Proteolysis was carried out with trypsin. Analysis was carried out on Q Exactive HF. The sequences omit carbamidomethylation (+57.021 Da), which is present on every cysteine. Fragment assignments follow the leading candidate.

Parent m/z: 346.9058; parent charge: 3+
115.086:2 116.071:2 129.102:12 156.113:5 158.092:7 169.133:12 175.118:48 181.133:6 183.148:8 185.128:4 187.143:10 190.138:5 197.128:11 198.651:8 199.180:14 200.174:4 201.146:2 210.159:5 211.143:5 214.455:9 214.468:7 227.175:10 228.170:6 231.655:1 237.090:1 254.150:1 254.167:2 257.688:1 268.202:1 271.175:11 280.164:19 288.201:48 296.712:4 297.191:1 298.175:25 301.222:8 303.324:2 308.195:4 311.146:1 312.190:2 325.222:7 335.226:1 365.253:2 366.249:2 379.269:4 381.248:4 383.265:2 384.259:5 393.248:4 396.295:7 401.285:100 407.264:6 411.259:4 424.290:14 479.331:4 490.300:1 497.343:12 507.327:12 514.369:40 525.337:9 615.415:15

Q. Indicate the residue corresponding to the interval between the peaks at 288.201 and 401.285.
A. A residue mass of 113.084, that of leucine or isoleucine (L/I), matches the observed gap of 113.084.

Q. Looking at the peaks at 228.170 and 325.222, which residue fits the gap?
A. The spacing of 97.052 matches proline (P), whose residue mass is 97.053.

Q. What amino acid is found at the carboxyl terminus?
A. Arginine [R].

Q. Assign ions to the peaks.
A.
175.118 → y1
288.201 → y2
401.285 → y3
201.146 → y3^2
514.369 → y4
257.688 → y4^2
615.415 → y5
228.170 → b2
325.222 → b3
424.290 → b4
525.337 → b5
158.092 → y1-NH3
271.175 → y2-NH3
384.259 → y3-NH3
497.343 → y4-NH3
210.159 → b2-H2O
211.143 → b2-NH3
308.195 → b3-NH3
407.264 → b4-NH3
507.327 → b5-H2O
254.167 → b5-H2O^2
200.174 → a2
396.295 → a4
169.133 → VP-CO internal
197.128 → VP internal
199.180 → IL-CO internal
227.175 → IL internal
280.164 → PVT-H2O internal
298.175 → PVT internal
411.259 → PVTI internal

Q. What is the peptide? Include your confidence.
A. KVPVTILLR
Confidence: 0.99

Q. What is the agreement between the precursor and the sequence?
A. theoretical_mz=346.9060; error=-0.5 ppm.

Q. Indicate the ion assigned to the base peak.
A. The signal at m/z 401.285 is annotated y3: the last 3 residues (LLR), charge 1+.

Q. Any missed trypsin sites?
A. Missed after K1; count 1.